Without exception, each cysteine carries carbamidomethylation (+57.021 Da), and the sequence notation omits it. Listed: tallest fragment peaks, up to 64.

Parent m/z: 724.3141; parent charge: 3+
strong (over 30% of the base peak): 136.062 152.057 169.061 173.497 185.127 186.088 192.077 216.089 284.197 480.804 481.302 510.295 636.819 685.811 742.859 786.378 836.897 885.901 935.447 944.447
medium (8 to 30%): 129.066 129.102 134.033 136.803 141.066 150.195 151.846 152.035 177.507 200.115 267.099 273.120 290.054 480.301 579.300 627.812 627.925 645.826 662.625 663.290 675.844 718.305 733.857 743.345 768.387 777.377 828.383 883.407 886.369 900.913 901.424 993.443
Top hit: GQSQTSPDHR(+10.01)SDTSS(+79.97)PEVR(+10.01) (0.75) / GQSQTSPDHR(+10.01)SDTS(+79.97)SPEVR(+10.01) (0.10) / GQSQTSPDHR(+10.01)S(+79.97)DTSSPEVR(+10.01) (0.05)
Positional isomers that this scan does not fully resolve.
Source protein: Serine/arginine repetitive matrix protein 2 (SRRM2, Q9UQ35) | Position in protein: 1059-1077
Annotated peaks (best match):
169.061	b2-NH3
185.127	y1
186.088	b2
273.120	b3
284.197	y2
510.295	y4
579.300	y5-H3PO4
636.819	y11-H3PO4++
662.625	y17+++
685.811	y11++
718.305	parent-H2O+++
742.859	y13-H3PO4++
743.345	y12++
786.378	y14-H3PO4++
836.897	y15-H3PO4++
885.901	y15++
900.913	y16-H3PO4++
901.424	y16-H3PO4++ isotope
944.447	y17-H3PO4++
993.443	y17++

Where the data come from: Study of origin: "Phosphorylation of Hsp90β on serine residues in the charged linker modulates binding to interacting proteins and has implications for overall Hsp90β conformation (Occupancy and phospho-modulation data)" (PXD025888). Organism(s): Homo sapiens. MS instrument: Orbitrap Fusion.